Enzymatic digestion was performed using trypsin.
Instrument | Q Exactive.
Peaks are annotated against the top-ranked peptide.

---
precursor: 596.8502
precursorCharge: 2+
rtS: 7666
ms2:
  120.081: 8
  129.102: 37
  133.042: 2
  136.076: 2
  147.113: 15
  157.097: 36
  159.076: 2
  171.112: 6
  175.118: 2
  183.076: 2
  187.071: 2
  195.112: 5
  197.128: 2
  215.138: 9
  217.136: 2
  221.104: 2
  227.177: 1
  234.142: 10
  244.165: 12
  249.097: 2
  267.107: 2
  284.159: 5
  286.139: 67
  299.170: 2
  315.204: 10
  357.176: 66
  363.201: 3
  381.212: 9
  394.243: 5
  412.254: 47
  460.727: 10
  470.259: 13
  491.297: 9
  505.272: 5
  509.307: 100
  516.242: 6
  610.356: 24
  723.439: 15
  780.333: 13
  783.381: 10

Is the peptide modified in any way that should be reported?
Yes. Modification entry: carbamylation on the N-terminus.

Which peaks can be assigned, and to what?
y1 = 147.113; y3 = 315.204; y4 = 412.254; y5 = 509.307; y6 = 610.356; y7 = 723.439; b1 = 157.097; b2 = 286.139; b3 = 357.176; b4 = 470.259; y4-H2O = 394.243; a1 = 129.102; int. PP = 195.112; int. IT-H2O = 197.128; int. IT = 215.138; int. II = 227.177; int. PPPA = 363.201

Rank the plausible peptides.
- [+43.0058]-LEAIITPPPAK (confidence 90%)